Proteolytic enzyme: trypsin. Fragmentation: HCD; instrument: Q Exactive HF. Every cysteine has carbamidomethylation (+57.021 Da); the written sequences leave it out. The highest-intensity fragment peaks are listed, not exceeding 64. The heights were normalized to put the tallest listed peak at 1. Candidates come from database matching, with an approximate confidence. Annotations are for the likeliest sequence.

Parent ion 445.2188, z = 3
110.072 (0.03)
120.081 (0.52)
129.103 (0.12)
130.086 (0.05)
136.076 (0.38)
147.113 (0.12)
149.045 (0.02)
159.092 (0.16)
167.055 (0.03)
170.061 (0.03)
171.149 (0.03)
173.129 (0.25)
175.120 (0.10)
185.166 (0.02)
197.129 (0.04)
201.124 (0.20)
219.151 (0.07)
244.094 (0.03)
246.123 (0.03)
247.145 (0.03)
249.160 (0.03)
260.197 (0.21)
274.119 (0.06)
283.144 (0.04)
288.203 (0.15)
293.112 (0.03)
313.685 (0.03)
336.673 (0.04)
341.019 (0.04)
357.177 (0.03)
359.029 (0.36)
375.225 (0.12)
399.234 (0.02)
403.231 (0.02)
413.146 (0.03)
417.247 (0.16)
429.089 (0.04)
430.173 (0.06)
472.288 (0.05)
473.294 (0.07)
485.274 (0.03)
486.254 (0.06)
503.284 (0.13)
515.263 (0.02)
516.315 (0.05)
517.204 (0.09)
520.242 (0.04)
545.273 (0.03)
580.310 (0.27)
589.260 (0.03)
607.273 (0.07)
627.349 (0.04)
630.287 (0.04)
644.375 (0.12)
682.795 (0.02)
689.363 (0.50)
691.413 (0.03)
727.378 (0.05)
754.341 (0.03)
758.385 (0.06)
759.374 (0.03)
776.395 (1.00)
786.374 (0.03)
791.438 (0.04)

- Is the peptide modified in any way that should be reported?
  No, none to report.

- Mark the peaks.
  175.12,y1 +R
288.20,y2 +L
417.25,y3 +E
580.31,y4 +Y
727.38,y5 +F
607.27,b5
754.34,b6 +F
399.23,y3-H2O
589.26,b5-H2O
120.08,imm(F)
136.08,imm(Y)

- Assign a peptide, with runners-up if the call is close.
  DKAEYFYELR
Confidence in the match: near certain
Runners-up: none close

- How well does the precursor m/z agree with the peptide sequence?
  The calculated value is m/z 445.2189, and the resulting error is -0.3 ppm.

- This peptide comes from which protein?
  protein-tyrosine-phosphatase (LOC569071, A0A8M3ANF4), residues 216 to 225.

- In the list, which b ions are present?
  b5 and b6.

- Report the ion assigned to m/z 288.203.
  What appears at m/z 288.203 is y2, namely the last 2 residues (LR), charge 1+.